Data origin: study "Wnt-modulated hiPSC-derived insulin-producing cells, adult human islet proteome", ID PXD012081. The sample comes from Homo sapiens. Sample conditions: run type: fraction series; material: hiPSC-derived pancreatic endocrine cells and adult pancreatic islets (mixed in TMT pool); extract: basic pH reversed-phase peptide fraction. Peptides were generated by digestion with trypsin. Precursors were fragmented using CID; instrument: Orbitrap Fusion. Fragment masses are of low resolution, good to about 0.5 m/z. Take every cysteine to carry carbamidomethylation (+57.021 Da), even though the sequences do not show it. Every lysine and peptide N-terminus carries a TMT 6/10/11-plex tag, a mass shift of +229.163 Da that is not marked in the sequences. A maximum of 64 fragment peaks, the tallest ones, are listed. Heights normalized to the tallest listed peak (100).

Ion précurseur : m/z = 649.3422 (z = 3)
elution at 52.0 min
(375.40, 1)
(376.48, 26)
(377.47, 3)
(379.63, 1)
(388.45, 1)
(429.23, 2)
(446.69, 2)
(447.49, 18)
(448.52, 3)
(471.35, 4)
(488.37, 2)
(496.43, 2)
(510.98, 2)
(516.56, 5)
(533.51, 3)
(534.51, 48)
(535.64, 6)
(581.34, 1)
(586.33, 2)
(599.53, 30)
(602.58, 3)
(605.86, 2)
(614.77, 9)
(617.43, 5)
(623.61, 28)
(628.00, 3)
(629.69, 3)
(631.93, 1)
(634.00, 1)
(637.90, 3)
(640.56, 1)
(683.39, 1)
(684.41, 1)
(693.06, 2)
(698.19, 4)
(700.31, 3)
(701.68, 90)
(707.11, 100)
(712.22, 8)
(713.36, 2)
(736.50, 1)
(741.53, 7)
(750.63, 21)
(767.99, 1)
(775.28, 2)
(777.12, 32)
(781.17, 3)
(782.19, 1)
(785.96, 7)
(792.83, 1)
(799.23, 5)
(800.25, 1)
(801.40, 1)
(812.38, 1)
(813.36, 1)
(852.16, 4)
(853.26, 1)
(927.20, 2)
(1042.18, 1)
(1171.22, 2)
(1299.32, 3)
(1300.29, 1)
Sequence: N(deam)GEAVPEDEQISAK - high
Modifications: deamidation on N1
Chemical formula: C77[13C]8H138N18[15N]2O31
Mass error: +0.1 ppm
Cleavages seen: 5 of 13
Protein match: Kinesin heavy chain isoform 5C (KIF5C, O60282)
Protein positions: 372-385
Neutral mass: 1945.005 Da
Annotation: y1 376.48, y1 M+1 377.47, y2 447.49, y2 M+1 448.52, y3-H2O 516.56, y3 534.51, y3 M+1 535.64, b4 602.58, y9-H2O++ 614.77, y9++ 623.61, y4-H2O 629.69, b11-H2O++ 698.19, b5 701.68, b11++ 707.11, b12-H2O++ 741.53, b12++ 750.63, b13-H2O++ 777.12, b13++ 785.96